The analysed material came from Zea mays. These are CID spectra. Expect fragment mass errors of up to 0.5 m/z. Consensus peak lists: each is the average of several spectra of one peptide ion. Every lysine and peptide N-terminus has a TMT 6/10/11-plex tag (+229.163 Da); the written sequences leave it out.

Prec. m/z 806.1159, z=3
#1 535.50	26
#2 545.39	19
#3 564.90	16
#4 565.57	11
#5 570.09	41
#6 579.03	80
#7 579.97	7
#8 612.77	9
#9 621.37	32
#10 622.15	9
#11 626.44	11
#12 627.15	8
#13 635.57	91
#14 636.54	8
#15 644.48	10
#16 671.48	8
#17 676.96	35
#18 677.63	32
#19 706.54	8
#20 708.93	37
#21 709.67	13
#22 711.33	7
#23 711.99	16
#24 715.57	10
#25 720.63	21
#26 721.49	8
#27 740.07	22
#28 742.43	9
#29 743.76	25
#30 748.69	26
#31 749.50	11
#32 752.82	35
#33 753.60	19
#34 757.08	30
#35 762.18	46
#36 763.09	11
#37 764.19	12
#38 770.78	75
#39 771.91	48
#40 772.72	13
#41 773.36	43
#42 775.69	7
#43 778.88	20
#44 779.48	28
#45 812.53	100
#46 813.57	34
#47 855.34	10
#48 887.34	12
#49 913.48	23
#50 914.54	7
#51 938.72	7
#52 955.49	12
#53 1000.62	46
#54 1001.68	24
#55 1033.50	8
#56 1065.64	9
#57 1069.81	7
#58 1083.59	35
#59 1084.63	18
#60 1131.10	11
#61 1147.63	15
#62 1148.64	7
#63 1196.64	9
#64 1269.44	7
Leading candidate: RVWVGQNSLM(ox)STPAVSAVIR
Match probability: 99%
Lower-ranked matches: -
Monoisotopic mass: 2415.3259 Da | Bond coverage: 11 of 19 | Order not shown by the fragments: R1-W3, V4-Q6, S16-R20
Ion assignments: 545.39 = y5, 644.48 = y6, 715.57 = y7, 812.53 = y8, 913.48 = y9, 1000.62 = y10, 1147.63 = y11, 671.48 = b3, 955.49 = b6, 1069.81 = b7, 535.50 = b7^2, 579.03 = b8^2, 635.57 = b9^2, 708.93 = b10^2, 752.82 = b11^2, 887.34 = b14^2, 938.72 = b6-NH3, 813.57 = y8 isotope, 914.54 = y9 isotope, 1001.68 = y10 isotope, 1148.64 = y11 isotope